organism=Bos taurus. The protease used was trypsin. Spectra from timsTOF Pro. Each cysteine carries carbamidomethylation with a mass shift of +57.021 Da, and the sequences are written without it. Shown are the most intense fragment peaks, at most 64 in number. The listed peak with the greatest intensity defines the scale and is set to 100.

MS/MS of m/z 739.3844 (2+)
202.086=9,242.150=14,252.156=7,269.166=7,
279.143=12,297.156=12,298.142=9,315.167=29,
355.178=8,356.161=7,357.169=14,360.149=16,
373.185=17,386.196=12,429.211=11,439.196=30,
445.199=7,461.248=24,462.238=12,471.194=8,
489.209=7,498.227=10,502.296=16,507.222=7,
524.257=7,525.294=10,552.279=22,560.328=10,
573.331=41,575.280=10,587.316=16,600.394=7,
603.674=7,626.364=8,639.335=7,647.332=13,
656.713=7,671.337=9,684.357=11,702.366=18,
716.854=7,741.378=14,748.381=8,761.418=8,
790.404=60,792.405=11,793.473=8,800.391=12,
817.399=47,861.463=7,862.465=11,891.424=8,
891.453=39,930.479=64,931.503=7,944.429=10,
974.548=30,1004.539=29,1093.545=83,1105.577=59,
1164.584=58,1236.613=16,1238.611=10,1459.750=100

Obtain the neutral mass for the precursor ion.
The m/z less the proton mass (1.00728), all multiplied by 2, is 1476.754 Da.

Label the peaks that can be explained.
y4 = 461.248, y7 = 790.404, y8 = 891.453, y9 = 1004.539, y10 = 1105.577, y11 = 1236.613, b2 = 242.150, b3 = 373.185, b5 = 587.316, b3-H2O = 355.178, b3-NH3 = 356.161, b6-NH3 = 671.337

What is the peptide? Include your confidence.
#1 QLMTLTSELSQAR	99%

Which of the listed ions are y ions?
y4, y7, y8, y9, y10 and y11.

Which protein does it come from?
Ezrin (EZR, P31976), residues 525 to 537.